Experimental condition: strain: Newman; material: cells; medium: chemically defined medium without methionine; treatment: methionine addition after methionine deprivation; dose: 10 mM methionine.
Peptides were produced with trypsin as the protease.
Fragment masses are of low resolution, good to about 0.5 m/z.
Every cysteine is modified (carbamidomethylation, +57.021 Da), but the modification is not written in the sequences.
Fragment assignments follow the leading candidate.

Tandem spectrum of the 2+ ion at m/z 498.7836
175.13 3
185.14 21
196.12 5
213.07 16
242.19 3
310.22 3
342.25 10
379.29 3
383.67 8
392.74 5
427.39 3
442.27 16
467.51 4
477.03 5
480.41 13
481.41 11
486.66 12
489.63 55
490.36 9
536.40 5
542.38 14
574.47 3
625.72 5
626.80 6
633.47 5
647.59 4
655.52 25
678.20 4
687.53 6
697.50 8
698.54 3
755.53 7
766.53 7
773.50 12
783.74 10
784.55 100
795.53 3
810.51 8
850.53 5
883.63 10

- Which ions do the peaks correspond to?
  y2 +SK[Label:13C(6)15N(2)] = 242.19; y3 +H = 379.29; y4 +Y = 542.38; y5 +L = 655.52; y6 +E = 784.55; y6^2 = 392.74; y7 +V = 883.63; y7^2 = 442.27; b3 +IVE = 342.25; b6 +LYH = 755.53; y6-H2O = 766.53; a2 = 185.14; a4 = 427.39; parent-H2O^2 = 489.63

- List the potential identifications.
  IVELYHSK[Label:13C(6)15N(2)] (prob. 0.99)

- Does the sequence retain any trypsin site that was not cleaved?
  None present.

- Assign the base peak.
  m/z 784.55 is y6: the last 6 residues (ELYHSK), charge 1+.

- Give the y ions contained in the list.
  y2, y3, y4, y5, y6 and y7.

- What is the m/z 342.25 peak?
  Peak m/z 342.25 -> b3: the first 3 residues (IVE), charge 1+.